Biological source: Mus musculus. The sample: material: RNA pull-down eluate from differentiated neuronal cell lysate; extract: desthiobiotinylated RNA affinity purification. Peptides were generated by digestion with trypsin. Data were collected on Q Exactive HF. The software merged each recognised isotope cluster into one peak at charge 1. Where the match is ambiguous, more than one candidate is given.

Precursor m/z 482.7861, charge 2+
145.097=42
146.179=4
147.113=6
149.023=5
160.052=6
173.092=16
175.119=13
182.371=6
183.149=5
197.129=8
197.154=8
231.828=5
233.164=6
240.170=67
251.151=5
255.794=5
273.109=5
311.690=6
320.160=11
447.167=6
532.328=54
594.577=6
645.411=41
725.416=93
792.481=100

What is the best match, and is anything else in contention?
#1 TAFIMLLR | near certain

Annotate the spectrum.
145.097 a(2) | 173.092 b(2) | 175.119 y(1) | 320.160 b(3) | 532.328 y(4) | 645.411 y(5) | 792.481 y(6)